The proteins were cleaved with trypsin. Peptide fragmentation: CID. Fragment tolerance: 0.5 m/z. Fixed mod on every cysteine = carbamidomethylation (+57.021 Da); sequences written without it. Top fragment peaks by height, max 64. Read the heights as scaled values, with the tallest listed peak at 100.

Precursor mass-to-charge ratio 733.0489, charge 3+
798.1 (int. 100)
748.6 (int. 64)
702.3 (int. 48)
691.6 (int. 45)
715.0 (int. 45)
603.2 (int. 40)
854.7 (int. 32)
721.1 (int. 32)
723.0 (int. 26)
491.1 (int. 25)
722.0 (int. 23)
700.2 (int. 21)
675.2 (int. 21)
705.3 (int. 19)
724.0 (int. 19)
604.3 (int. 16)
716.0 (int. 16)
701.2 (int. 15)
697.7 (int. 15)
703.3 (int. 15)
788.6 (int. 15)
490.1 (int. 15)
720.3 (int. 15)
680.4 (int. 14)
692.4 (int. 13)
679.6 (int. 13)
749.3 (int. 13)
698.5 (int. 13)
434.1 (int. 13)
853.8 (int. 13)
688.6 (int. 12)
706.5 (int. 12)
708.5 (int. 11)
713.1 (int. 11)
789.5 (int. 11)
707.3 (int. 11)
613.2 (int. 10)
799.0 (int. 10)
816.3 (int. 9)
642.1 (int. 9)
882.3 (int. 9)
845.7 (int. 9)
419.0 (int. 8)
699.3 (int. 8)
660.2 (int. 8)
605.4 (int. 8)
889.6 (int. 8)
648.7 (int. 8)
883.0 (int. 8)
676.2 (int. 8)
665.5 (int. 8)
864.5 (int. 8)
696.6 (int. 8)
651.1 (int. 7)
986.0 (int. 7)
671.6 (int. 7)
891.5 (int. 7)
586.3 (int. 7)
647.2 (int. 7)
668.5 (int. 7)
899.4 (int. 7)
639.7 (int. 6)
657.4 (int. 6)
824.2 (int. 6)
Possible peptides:
1) [Gln->pyro-Glu]-QFCAIVNPPQSAILAIGSAEK 99%
Modified residues: cyclisation to pyroglutamate on the N-terminus
Precursor mass error: -0.0 ppm
Share of listed intensity explained: 46%
Bond coverage: 11 of 20
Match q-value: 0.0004
Measured neutral mass: 2196.125 Da
What each peak is: y4 = 434.1, y5 = 491.1, y7 = 675.2, y14++ = 691.6, y15++ = 748.6, y16++ = 798.1, y17++ = 854.7, b3 = 419.0, b4 = 490.1, b5 = 603.2, b6 = 702.3, b7 = 816.3, b11++ = 613.2, b12++ = 648.7, b13++ = 705.3, b12-H2O++ = 639.7, y7 isotope = 676.2, b6 isotope = 703.3